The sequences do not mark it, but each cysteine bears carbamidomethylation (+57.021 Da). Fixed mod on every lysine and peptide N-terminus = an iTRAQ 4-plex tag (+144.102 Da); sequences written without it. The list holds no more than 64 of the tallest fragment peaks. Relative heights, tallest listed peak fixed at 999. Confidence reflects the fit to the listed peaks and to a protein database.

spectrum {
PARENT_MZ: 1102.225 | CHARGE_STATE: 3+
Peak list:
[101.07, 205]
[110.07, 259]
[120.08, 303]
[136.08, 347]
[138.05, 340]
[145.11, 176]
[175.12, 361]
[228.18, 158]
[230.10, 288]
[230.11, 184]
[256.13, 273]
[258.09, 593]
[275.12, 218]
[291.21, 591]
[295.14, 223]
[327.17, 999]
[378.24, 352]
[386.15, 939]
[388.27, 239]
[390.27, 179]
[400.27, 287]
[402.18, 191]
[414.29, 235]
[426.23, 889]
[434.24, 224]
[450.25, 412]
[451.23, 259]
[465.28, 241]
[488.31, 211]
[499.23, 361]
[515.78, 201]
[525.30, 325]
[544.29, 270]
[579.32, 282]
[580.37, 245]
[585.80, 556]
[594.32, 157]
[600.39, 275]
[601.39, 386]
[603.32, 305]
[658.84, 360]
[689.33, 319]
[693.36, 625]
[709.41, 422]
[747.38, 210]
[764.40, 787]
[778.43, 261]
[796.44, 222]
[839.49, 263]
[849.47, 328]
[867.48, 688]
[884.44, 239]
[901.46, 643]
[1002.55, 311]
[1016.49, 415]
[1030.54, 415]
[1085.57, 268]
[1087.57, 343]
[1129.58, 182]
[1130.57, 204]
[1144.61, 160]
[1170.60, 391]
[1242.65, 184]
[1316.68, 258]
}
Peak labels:
101.07,imm. Q
110.07,imm. H
120.08,imm. F
136.08,imm. Y
145.11,cleaved tag
230.10,int PC-CO
230.11,int TQ
258.09,int PC
291.21,y1
378.24,y2
386.15,int PCQ
402.18,int CQL
434.24,b5++
451.23,y7++
465.28,y3
499.23,int PCQL
515.78,b6++
544.29,b7++
579.32,y4
580.37,b2
585.80,b8-H2O++
658.84,b9++
693.36,y5
709.41,b3
747.38,y6-NH3
764.40,y6
778.43,b4-H2O
796.44,b4
839.49,a5
849.47,b5-H2O
867.48,b5
884.44,y7-NH3
901.46,y7
1002.55,a6
1016.49,y8
1030.54,b6
1087.57,b7
1129.58,y9
1130.57,y9 M+1
1170.60,b8-H2O
1242.65,y10
1316.68,b9
Match: KYESAYGTQFTPCQLLLDHANNSSK - 99%
Modifications: only the fixed ones
Formula: C137[13C]9H226N37[15N]3O45S
Theoretical neutral mass: 3303.6559 Da
Explained intensity: 67%
From protein: Trifunctional enzyme subunit alpha, mitochondrial (Hadha, Q8BMS1)
Location: 735-759

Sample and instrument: The sample material stems from Mus musculus. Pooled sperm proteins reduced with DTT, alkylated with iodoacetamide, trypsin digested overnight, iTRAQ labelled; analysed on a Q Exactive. Sample conditions: material: sperm; itraq mix: Cmtm4 knockout and wild type. Digest: trypsin. Measured on Q Exactive.